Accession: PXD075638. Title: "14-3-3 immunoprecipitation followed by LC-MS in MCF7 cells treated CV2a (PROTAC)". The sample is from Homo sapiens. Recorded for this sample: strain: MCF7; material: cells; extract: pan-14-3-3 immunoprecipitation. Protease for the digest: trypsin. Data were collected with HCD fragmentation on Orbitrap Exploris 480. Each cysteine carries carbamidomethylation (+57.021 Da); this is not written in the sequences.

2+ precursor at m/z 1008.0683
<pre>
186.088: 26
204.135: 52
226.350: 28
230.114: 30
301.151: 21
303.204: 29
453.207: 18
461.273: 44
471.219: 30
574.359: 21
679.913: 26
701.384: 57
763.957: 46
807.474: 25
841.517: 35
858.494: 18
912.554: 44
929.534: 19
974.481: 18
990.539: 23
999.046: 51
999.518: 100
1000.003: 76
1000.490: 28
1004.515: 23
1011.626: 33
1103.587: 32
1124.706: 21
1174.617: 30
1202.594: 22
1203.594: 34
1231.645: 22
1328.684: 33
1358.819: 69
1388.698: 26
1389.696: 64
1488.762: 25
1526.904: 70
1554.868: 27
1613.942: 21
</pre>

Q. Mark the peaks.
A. 1526.904 [y16]; 1358.819 [y14]; 204.135 [y2]; 763.957 [y16^2+]; 461.273 [y5]; 912.554 [y10]; 841.517 [y9]; 1011.626 [y11]; 1103.587 [b12]; 471.219 [b6-H2O]; 1174.617 [b13]; 230.114 [b3]; 303.204 [y3]; 1554.868 [b17]; 679.913 [y14^2+]; 807.474 [y17^2+]; 1004.515 [b11]; 1231.645 [b14]; 1613.942 [y17]; 1124.706 [y12]; 574.359 [y6]; 301.151 [b4]

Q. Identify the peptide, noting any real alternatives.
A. SAAATSPAPHLVAGPLLGTVGK 99%
Probable co-eluting peptide: GQVGGQVSVEVDSAPGTDLAK [z=2] - 186.088 [b2]; 701.384 [y7]; 974.481 [y10]; 1202.594 [y12]; 1388.698 [y14]